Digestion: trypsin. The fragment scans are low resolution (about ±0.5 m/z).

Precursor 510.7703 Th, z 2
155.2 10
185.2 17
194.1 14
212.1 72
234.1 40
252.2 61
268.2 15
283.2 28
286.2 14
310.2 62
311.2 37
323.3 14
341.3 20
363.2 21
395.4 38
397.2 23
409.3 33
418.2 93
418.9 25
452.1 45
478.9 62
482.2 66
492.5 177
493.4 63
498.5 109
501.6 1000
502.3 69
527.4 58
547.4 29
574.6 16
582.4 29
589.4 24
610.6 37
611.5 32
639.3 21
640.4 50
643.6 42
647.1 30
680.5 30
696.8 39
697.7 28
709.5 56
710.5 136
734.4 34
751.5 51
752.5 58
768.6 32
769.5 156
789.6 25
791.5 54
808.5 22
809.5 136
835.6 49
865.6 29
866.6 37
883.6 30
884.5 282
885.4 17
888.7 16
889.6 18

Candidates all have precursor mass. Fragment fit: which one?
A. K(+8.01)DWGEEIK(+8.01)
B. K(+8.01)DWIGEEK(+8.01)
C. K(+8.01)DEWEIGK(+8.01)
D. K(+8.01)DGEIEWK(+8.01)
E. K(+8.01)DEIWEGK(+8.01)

Option E, K(+8.01)DEIWEGK(+8.01). The matched b and y ions number 7 for A, 5 for B, 8 for C, 7 for D and 11 for E.

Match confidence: 0.99
Fragment annotation: {"y1 +K(+8.01)": 155.2, "y2 +G": 212.1, "y3 +E": 341.3, "y4 +W": 527.4, "y5 +I": 640.4, "y6 +E": 769.5, "y7 +D": 884.5, "b2 +K(+8.01)D": 252.2, "b5 +EIW": 680.5, "b6 +E": 809.5, "y3-H2O": 323.3, "y6-H2O": 751.5, "y6-NH3": 752.5, "b2-H2O": 234.1, "b3-H2O": 363.2, "b6-H2O": 791.5, "precursor-H2O++": 501.6, "y7 M+1": 885.4}